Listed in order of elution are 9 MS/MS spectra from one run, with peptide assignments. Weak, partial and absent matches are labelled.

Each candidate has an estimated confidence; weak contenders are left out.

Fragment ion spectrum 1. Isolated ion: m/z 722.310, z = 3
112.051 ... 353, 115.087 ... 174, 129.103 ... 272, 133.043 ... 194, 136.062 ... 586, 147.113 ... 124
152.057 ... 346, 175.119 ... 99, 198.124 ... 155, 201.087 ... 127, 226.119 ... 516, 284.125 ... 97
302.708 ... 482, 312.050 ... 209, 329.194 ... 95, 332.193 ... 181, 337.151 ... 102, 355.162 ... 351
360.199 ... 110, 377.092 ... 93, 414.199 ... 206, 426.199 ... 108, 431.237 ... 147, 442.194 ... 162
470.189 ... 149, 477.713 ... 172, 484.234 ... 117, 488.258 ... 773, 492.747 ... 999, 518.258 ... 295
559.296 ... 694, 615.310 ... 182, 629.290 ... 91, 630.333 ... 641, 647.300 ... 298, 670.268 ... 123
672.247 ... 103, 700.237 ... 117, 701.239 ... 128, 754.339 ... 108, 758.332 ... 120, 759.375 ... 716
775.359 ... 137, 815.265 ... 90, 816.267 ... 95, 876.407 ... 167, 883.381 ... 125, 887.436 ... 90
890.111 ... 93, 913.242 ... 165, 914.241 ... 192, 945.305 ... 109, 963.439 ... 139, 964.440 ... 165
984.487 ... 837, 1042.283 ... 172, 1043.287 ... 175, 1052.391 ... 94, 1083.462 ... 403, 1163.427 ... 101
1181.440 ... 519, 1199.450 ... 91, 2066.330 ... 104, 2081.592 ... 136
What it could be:
  S[+79.9663]ESKPDQEAEPQEAAGAQGR (prob. 60%)
  SES[+79.9663]KPDQEAEPQEAAGAQGR (prob. 40%)
Localization is not certain.
Taxon: Homo sapiens
Fragment annotation (top candidate): y1 (175.12); internal-PQ-28 (198.12); internal-EA (201.09); internal-PQ (226.12); internal-EPQ-18 (337.15); internal-EPQ (355.16); y3 (360.20); b4-98 (414.20); internal-AEPQ (426.20); y4 (431.24); b8-98(2+) (442.19); internal-PDQE (470.19); b9-98(2+) (477.71); y10-17(2+) (484.23); y5 (488.26); y10(2+) (492.75); y6 (559.30); y7 (630.33); internal-PDQEAE (670.27); b7-98 (754.34); y8 (759.38); b8-98 (883.38); y9 (887.44); y10 (984.49); b9 (1052.39); b10-98 (1083.46); b10-18 (1163.43); b10 (1181.44)

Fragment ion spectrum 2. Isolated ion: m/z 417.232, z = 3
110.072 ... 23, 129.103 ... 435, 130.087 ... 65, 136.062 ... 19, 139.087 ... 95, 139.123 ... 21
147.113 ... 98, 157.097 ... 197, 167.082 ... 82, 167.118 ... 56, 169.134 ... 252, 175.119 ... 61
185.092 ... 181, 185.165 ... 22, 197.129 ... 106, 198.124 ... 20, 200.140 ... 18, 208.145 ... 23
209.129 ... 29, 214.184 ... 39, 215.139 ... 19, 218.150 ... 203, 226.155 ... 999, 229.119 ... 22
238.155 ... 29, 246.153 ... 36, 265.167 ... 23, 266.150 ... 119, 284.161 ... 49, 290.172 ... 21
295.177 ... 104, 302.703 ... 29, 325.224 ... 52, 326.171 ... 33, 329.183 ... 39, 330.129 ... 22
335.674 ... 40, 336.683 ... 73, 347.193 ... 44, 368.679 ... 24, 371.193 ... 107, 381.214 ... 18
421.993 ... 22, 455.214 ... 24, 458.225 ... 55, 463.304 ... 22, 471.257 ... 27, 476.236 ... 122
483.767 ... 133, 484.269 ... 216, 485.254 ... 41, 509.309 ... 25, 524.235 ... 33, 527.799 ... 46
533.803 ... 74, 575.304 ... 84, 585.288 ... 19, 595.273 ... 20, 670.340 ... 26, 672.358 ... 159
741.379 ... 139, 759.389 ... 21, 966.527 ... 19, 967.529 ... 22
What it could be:
  SPVPKS[-18.0106]PVEEAK (prob. 90%)
Taxon: Homo sapiens
Fragment annotation: y1-18 (129.10); y1-17 (130.09); y1 (147.11); a2 (157.10); b2-18 (167.08); b2 (185.09); y2-18 (200.14); y2 (218.15); b5-18(2+) (246.15); b3-18 (266.15); b3 (284.16); internal-PKS[-18.0106] (295.18); internal-VPK (325.22); internal-PVE (326.17); y3-18 (329.18); internal-EEA (330.13); y6(2+) (336.68); y3 (347.19); y7(2+) (371.19); b4 (381.21); internal-PVEE (455.21); y4-18 (458.23); y4 (476.24); y9(2+) (483.77); b5 (509.31); y5 (575.30); y6 (672.36); y7 (741.38); y9 (966.53); y9 M+1 (967.53)

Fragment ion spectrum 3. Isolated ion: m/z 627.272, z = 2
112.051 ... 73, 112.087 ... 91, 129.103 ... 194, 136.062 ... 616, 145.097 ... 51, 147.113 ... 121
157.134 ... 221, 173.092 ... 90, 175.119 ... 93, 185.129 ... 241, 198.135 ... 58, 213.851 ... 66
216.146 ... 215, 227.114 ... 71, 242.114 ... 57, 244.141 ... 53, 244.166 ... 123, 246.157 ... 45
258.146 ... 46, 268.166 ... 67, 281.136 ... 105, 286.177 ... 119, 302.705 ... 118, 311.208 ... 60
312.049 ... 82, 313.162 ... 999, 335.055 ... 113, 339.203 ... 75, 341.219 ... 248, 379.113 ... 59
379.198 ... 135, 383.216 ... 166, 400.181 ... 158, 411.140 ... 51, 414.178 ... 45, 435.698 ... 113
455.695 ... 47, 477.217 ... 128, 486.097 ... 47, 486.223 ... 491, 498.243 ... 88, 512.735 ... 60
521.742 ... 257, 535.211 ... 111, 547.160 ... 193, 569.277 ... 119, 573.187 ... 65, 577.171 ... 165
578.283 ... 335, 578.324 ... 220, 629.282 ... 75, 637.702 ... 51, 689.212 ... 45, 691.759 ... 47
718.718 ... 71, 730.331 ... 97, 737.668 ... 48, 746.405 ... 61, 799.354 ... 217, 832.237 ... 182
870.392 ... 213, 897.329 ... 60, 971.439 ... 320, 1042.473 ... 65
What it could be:
  LATAS[+79.9663]TMDHAR (prob. 98%)
Taxon: Homo sapiens; Cleavage: one end was not made by the enzyme
Fragment annotation: R-17 immonium (112.09); a2 (157.13); y1 (175.12); b2 (185.13); y2 (246.16); b3-18 (268.17); b3 (286.18); b4-18 (339.20); y3 (383.22); y7-98(2+) (400.18); y8-98(2+) (435.70); y9-98(2+) (486.22); y4 (498.24); y10-98(2+) (521.74); y9(2+) (535.21); precursor-98(2+) (578.28); y5 (629.28); y6 (730.33); y7-98 (799.35); y8-98 (870.39); y7 (897.33); y9-98 (971.44); y10-98 (1042.47)

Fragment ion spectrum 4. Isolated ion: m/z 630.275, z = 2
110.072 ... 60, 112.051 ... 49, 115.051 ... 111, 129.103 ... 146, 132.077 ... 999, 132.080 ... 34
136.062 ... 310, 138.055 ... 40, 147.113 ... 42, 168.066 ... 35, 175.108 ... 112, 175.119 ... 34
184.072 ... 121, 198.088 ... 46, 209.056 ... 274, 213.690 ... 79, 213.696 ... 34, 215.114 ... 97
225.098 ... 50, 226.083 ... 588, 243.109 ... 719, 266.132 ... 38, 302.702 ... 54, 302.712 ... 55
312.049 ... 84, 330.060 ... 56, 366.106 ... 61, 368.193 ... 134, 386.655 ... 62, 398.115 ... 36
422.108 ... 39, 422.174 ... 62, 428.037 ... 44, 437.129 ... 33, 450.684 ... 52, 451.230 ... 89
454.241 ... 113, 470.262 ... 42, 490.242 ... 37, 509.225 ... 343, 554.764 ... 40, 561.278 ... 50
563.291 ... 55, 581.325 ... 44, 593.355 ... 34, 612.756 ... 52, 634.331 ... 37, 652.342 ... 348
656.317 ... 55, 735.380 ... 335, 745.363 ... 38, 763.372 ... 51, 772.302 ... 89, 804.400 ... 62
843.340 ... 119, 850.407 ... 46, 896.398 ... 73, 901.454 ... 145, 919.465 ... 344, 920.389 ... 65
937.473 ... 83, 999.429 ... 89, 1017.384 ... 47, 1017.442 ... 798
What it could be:
  NQPST[+79.9663]PTHAAGV (prob. 85%)
  something else (prob. 15%)
Taxon: Homo sapiens; Cleavage: one end was not made by the enzyme
Fragment annotation: H immonium (110.07); y2 (175.11); a2 (215.11); b2-18 (225.10); b2-17 (226.08); b2 (243.11); internal-PST[+79.9663] (366.11); y8-98(2+) (368.19); y5 (454.24); y10(2+) (509.23); y7-18 (634.33); y7 (652.34); y8-98 (735.38); y10-98 (919.47); y9 (920.39); y10-18 (999.43); y10 (1017.44)

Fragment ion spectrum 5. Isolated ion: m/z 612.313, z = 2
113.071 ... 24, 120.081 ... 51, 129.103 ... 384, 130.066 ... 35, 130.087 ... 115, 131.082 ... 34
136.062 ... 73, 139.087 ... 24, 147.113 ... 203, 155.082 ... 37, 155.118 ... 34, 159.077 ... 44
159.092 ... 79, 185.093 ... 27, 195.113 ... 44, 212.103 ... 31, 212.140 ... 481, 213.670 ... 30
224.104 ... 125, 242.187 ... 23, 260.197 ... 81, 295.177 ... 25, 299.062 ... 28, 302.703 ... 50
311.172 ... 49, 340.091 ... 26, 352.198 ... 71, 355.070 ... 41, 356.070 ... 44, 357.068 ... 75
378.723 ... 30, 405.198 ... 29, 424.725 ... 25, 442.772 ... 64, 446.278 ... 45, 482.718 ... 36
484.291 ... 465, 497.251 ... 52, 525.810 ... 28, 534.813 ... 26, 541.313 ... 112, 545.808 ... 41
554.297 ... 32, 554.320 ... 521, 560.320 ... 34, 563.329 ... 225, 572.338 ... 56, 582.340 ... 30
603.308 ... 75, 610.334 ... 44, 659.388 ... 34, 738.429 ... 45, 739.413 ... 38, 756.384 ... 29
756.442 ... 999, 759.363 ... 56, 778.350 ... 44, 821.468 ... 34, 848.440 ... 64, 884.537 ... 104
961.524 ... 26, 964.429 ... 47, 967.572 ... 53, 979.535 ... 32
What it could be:
  GTT[+79.9663]KPVNWLK (prob. 99%)
Taxon: Homo sapiens
Fragment annotation: y1-18 (129.10); y1-17 (130.09); a2 (131.08); y1 (147.11); b2 (159.08); W immonium (159.09); y2-18 (242.19); y2 (260.20); internal-PVN (311.17); b3 (340.09); y6(2+) (378.72); y7(2+) (442.77); y3 (446.28); b8(2+) (482.72); y8-98(2+) (484.29); internal-PVNW (497.25); y9-98(2+) (534.81); y4 (560.32); precursor-98(2+) (563.33); precursor-18(2+) (603.31); internal-PVNWL (610.33); y5 (659.39); y6-17 (739.41); y6 (756.44); b7 (778.35); y7 (884.54); b8 (964.43); y8-98 (967.57); b9-98 (979.54)

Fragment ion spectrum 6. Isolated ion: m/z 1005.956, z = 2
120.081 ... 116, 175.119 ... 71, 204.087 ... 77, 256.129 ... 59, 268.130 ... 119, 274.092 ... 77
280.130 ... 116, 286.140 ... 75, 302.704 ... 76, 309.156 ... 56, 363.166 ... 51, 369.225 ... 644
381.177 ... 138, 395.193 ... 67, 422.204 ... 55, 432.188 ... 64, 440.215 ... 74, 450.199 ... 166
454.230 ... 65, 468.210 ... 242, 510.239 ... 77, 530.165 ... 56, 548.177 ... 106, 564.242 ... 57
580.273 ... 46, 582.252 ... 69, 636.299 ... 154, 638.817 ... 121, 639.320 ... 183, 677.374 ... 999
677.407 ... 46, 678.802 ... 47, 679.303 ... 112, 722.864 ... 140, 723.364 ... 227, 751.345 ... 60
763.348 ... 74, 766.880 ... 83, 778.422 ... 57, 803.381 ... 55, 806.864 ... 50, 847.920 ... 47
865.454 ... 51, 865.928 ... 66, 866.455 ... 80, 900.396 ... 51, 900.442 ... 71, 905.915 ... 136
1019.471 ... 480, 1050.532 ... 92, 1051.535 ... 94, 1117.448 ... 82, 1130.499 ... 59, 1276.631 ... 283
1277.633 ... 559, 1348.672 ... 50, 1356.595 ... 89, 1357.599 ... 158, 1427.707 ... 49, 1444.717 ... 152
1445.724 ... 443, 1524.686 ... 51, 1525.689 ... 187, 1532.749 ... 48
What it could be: no confident match

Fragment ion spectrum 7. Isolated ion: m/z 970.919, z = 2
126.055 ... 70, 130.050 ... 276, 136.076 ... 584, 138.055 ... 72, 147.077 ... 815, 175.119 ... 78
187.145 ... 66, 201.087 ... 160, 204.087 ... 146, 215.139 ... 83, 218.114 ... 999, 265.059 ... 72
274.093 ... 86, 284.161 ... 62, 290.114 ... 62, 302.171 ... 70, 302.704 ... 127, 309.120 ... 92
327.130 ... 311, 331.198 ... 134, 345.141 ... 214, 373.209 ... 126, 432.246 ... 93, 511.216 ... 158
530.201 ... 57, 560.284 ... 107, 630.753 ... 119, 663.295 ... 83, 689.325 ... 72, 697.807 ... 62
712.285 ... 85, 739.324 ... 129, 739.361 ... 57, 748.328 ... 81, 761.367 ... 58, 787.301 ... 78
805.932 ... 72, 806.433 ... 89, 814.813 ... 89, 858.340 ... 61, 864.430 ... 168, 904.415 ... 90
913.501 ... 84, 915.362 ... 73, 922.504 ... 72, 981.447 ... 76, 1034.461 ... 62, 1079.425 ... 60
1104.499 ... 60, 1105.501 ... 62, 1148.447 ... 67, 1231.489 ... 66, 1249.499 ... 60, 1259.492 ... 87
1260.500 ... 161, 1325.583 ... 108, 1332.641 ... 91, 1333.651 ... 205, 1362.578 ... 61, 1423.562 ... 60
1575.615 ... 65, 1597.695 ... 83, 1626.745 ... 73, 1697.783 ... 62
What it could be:
  ESQPS[+79.9663]PPAQEAGYSTLAQ (prob. 98%)
Taxon: Homo sapiens; Cleavage: one end was not made by the enzyme
Fragment annotation: y1-17 (130.05); Y immonium (136.08); y1 (147.08); internal-TL-28 (187.15); y2-17 (201.09); internal-TL (215.14); y2 (218.11); internal-PS[+79.9663] (265.06); internal-STL-18 (284.16); internal-STL (302.17); b3-18 (327.13); y3 (331.20); b3 (345.14); internal-STLA (373.21); y4 (432.25); b5-98 (511.22); internal-PS[+79.9663]PPA (530.20); y7 (739.36); b9-98 (904.42); b11-98 (1104.50); b11-98 M+1 (1105.50); b12 (1259.49); y13 (1332.64)

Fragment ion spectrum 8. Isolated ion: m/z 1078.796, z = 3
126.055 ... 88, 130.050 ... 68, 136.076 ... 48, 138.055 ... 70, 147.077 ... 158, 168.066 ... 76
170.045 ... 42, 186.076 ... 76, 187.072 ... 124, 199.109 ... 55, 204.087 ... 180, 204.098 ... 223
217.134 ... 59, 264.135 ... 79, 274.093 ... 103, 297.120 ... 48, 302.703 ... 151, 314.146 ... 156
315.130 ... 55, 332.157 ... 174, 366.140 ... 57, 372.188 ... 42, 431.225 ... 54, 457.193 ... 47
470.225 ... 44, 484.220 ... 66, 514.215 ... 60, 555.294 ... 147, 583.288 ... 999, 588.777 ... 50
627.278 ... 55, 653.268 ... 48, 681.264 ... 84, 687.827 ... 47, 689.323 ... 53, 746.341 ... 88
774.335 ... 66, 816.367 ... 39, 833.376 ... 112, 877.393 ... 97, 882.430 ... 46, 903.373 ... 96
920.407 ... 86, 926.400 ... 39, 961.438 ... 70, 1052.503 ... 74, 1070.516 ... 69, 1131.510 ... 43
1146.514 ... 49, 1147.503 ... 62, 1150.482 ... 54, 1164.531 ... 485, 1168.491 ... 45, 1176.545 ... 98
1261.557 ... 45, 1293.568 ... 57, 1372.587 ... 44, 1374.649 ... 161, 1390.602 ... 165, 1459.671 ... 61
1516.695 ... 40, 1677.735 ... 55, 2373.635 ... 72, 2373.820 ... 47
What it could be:
  S[+79.9663]PPYGVPTTSTPYEGPTEEPFSSGGGGSVQGQ (prob. 98%)
Taxon: Homo sapiens; Cleavage: one end was not made by the enzyme
Fragment annotation: y1-17 (130.05); Y immonium (136.08); y1 (147.08); y2-17 (187.07); internal-PT (199.11); y2 (204.10); b3-98 (264.14); y3-18 (314.15); y3-17 (315.13); y3 (332.16); internal-GSVQ (372.19); y4 (431.23); internal-PTEE (457.19); b5-98 (484.22); b6-98 (583.29); a6 (653.27); b6 (681.26); y8 (689.32); y9 (746.34); y10 (833.38); b9-98 (882.43); y11-17 (903.37); y11 (920.41); b11-98 (1070.52); y13-18 (1146.51); y13-17 (1147.50); b11-18 (1150.48); y13 (1164.53); b11 (1168.49); y14 (1293.57); b14-98 (1459.67); b15-98 (1516.70); y18 (1677.74)

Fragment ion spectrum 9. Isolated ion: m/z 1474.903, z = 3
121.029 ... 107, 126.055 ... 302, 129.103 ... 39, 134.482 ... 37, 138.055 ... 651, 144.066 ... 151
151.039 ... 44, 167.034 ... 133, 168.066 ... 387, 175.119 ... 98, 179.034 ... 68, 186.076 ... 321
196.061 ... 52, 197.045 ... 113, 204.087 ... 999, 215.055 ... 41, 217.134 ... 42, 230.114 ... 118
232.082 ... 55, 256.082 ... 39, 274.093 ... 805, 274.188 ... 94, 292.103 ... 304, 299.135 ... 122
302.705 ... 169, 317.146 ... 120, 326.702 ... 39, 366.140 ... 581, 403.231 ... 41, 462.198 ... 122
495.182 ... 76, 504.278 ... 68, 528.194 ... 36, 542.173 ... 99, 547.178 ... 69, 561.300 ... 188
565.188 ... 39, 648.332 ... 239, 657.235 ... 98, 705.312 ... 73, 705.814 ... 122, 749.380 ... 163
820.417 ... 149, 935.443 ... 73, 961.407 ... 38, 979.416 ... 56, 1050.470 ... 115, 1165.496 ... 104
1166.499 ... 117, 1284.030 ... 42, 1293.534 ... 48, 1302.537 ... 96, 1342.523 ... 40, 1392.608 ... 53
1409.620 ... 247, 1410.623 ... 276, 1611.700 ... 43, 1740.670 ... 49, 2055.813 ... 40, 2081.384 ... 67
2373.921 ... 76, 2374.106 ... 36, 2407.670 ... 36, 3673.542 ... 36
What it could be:
  TQSYPTDWSDDESNNPFS[+79.9663]STDANGDSN[+0.9840]PFDDDATSGTEVR (prob. 30%)
  TQSYPTDWSDDESNNPFS[+79.9663]STDAN[+0.9840]GDSNPFDDDATSGTEVR (prob. 30%)
  TQSYPTDWSDDESNNPFSSTDANGDS[+79.9663]NPFDDDATSGTEVR selected as M+1 (prob. 15%)
  something else (prob. 25%)
Fragment annotation (top candidate): y1 (175.12); b2 (230.11); y2 (274.19); b3-18 (299.14); b3 (317.15); y3 (403.23); b4-18 (462.20); y4 (504.28); y5 (561.30); y6 (648.33); y13(2+) (705.31); y13(2+) M+1 (705.81); y7 (749.38); y8 (820.42); y9 (935.44); b8-18 (961.41); b8 (979.42); y10 (1050.47); y11 (1165.50); y11 M+1 (1166.50); y13 (1409.62); y13 M+1 (1410.62); b15 (1740.67)

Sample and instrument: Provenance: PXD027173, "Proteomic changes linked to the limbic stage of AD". The sample analysed here came from Homo sapiens. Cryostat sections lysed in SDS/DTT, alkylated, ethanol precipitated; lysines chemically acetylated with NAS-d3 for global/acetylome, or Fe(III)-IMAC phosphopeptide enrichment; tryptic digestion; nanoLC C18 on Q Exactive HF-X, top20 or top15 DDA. Conditions of this sample: material: brain tissue, hippocampal formation; clinical group: Alzheimer's disease (Braak stage III-IV); extract: Fe(III)-IMAC phosphopeptide enrichment. The peptides come from proteins digested with trypsin. Precursors were fragmented using HCD.